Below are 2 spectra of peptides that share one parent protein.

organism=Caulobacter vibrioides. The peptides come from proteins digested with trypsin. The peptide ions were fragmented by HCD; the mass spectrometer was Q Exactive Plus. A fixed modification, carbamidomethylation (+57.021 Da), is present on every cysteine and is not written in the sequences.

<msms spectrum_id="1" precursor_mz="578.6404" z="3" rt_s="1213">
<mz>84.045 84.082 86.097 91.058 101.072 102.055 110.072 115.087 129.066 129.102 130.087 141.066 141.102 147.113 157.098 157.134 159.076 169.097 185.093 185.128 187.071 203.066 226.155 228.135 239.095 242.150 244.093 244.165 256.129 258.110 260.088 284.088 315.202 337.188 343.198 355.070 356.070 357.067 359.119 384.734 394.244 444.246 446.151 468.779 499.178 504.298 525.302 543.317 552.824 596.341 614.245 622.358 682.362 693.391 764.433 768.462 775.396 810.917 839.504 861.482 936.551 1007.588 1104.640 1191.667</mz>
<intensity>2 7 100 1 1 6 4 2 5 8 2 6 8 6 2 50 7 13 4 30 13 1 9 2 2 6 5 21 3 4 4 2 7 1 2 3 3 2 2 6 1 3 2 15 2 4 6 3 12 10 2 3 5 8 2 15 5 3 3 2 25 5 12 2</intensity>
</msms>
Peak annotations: L/I immonium = 86.097; a2 = 157.134; b2 = 185.128; y9 = 936.551; y2 = 244.165; y7 = 768.462; y9(2+) = 468.779; int(PA) = 169.097; int(GE) = 187.071; y11(2+) = 552.824; y11 = 1104.640; y12(2+) = 596.341; y2-H2O = 226.155; int(PA-CO) = 141.102; y1-H2O = 129.102; y3 = 315.202; K-NH3 immonium = 84.082; int(GE-CO) = 159.076; E immonium = 102.055; y5-H2O = 525.302; y1 = 147.113; b3 = 242.150; y7(2+) = 384.734; y16(2+) = 775.396; y10 = 1007.588; y14(2+) = 682.362; int(AG) = 129.066; int(GEG) = 244.093; int(SP) = 185.093; int(GDS) = 260.088; int(AGE) = 258.110; y10(2+) = 504.298; y5 = 543.317; int(SPA) = 256.129; y17(2+) = 810.917; y8 = 839.504; int(PAPKVE) = 622.358; y4 = 444.246; y1-NH3 = 130.087; int(GEGD) = 359.119; y12 = 1191.667; E-H2O immonium = 84.045; int(SP-CO) = 157.098; int(AG-CO) = 101.072; int(PAPA) = 337.188; int(DS) = 203.066; int(PAPK) = 394.244
Assignment: LAGEGDSPAPAPKVEAPK
Assignment confidence: 99%
Runners-up: none in contention

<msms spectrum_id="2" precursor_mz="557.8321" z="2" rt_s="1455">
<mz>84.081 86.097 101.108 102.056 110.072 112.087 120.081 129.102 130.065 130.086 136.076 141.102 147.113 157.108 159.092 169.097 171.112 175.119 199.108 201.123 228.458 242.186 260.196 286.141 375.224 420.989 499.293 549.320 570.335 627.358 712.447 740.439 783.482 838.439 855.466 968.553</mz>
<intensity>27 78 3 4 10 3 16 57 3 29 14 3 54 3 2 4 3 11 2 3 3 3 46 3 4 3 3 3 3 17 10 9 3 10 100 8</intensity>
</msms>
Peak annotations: b9 = 855.466; L/I immonium = 86.097; y1-H2O = 129.102; y1 = 147.113; y2 = 260.196; y1-NH3 = 130.086; K-NH3 immonium = 84.081; b7 = 627.358; b9-NH3 = 838.439; a8 = 712.447; b8 = 740.439; b10 = 968.553; y3 = 375.224; R-NH3 immonium = 112.087; b6 = 570.335; p-NH3(2+) = 549.320; b5 = 499.293; int(GLD) = 286.141; K immonium = 101.108; y2-H2O = 242.186; int(GL) = 171.112
Assignment: RLASAAGLDLK
Assignment confidence: 99%
Runners-up: none in contention

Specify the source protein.
Acetyltransferase component of pyruvate dehydrogenase complex (CCNA_01803, A0A0H3C893).

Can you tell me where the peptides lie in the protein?
LAGEGDSPAPAPKVEAPK (77-94), RLASAAGLDLK (132-142).

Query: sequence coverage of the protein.
The protein has 428 residues and they cover 29 of them (7%).